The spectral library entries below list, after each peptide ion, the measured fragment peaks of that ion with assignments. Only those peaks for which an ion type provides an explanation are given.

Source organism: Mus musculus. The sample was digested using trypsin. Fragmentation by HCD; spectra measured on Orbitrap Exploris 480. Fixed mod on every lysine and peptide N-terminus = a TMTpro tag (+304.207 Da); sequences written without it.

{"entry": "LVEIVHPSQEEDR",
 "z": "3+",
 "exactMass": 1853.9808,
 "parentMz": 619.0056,
 "mzs": [158.094, 175.120, 235.121, 290.148, 305.216, 390.307, 418.301, 419.192, 430.694, 442.195, 490.217, 499.224, 517.370, 646.414, 676.293, 686.268, 731.505, 759.499, 763.326, 842.370, 843.359, 858.568, 860.380, 995.628, 997.440, 1096.506, 1338.640, 1437.707],
 "intensities": [4, 29, 6, 8, 6, 3, 16, 4, 8, 3, 6, 4, 18, 68, 6, 3, 9, 53, 20, 7, 4, 33, 100, 3, 17, 9, 4, 4],
 "ion": ["y1-NH3", "y1", "internal HP", "y2", "intact tag", "a1", "b1", "y3", "y7^2", "internal PSQE", "y8-H2O^2", "y8^2", "b2", "b3", "y5", "internal PSQEED", "a4", "b4", "y6", "y7-H2O", "y7-NH3", "b5", "y7", "b6", "y8", "y9", "y11", "y12"]}
ID confidence: 0.99

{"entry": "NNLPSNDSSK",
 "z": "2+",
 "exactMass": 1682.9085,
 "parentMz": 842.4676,
 "mzs": [305.216, 419.260, 451.323, 505.309, 533.304, 538.356, 618.394, 625.388, 646.389, 740.416, 833.957, 854.460, 941.494, 1020.535, 1038.546, 1059.545, 1151.630, 1233.613, 1265.678],
 "intensities": [15, 26, 18, 17, 83, 16, 55, 38, 84, 14, 14, 9, 10, 9, 100, 17, 11, 6, 6],
 "ion": ["intact tag", "b1", "y1", "a2", "b2", "y2", "a3", "y3", "b3", "y4", "prec-NH3^2", "y5", "y6", "y7-H2O", "y7", "b7", "y8", "b9", "y9"]}
ID confidence: 0.99

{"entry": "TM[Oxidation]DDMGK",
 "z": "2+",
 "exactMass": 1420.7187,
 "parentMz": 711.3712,
 "mzs": [305.216, 378.269, 406.264, 451.322, 508.345, 604.330, 639.386, 679.372, 719.358, 754.414, 783.357, 850.398, 869.443, 907.421, 952.481],
 "intensities": [15, 11, 17, 13, 22, 17, 33, 100, 30, 20, 8, 9, 8, 6, 12],
 "ion": ["intact tag", "a1", "b1", "y1", "y2", "b3-CH4SO", "y3", "prec-CH4SO^2", "b4-CH4SO", "y4", "b4", "b5-CH4SO", "y5", "b6-CH4SO", "y6-CH4SO"]}
ID confidence: 0.99

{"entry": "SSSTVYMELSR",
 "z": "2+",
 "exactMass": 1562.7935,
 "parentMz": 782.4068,
 "mzs": [136.076, 158.093, 175.120, 245.126, 262.153, 305.216, 375.237, 424.156, 504.280, 667.364, 766.433, 929.498, 998.504, 1060.538, 1085.535, 1172.569, 1189.584],
 "intensities": [52, 18, 100, 18, 15, 18, 39, 16, 15, 40, 71, 50, 14, 19, 20, 22, 34],
 "ion": ["Y immonium", "y1-NH3", "y1", "y2-NH3", "y2", "intact tag", "y3", "internal YME", "y4", "b4", "b5", "b6", "y8", "b7", "y9", "y10", "b8"]}
ID confidence: 0.99